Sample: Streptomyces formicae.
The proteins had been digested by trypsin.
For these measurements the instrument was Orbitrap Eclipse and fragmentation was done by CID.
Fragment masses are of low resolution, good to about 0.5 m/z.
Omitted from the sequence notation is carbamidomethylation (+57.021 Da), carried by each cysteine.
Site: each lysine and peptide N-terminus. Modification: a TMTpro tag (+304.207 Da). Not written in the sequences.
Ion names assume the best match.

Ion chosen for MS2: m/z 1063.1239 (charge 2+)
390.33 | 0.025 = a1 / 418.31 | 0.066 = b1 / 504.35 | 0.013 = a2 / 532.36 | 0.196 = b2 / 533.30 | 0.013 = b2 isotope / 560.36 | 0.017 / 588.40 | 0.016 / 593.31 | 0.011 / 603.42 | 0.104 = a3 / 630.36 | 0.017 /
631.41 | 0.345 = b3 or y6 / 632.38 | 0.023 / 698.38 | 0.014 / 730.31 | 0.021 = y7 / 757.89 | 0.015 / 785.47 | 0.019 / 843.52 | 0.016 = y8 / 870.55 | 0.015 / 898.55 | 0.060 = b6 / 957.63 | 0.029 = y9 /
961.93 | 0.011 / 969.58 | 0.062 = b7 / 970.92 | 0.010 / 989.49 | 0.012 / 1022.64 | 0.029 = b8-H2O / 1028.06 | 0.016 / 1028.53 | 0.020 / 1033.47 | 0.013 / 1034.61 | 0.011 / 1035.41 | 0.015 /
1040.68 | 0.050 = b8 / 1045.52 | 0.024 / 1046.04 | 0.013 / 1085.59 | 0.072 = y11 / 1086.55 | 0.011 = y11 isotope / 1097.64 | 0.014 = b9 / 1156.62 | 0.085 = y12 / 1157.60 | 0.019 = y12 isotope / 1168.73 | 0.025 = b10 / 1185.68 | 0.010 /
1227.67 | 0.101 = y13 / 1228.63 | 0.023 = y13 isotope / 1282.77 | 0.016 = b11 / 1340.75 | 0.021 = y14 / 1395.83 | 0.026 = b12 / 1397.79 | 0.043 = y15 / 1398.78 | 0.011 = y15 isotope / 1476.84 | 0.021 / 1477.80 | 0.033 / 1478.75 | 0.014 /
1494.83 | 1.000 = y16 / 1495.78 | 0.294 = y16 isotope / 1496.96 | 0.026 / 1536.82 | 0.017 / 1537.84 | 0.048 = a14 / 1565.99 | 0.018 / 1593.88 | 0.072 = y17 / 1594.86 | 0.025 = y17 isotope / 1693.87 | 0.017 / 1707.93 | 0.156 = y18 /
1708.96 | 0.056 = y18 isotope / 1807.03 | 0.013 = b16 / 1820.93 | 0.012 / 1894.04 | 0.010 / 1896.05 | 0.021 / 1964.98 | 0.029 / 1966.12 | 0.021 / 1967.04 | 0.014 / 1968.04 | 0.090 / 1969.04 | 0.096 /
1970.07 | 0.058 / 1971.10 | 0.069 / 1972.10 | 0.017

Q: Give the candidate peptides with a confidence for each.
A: LNVPGLAAGANLVAQISGR [firm]